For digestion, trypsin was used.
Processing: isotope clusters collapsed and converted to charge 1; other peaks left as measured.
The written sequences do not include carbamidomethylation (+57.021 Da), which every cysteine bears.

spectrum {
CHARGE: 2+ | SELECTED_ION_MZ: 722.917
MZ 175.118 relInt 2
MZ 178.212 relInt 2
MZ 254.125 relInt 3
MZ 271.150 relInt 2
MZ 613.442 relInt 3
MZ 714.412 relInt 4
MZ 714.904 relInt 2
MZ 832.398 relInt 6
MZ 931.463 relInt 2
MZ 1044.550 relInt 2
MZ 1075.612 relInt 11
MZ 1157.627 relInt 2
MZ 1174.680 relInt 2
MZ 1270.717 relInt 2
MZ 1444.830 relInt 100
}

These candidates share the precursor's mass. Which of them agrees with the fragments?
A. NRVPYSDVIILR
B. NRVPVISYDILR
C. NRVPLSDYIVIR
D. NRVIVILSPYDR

NRVPYSDVIILR, choice A. Matched b and y ions per candidate: 10 for A, 7 for B, 6 for C and 5 for D.

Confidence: almost certain
Peak identities:
175.118 → y1
613.442 → y5
1075.612 → y9
1174.680 → y10
271.150 → b2
832.398 → b7
931.463 → b8
1044.550 → b9
1157.627 → b10
1270.717 → b11
254.125 → b2-NH3
714.412 → prec-NH3 2+
1444.830 → prec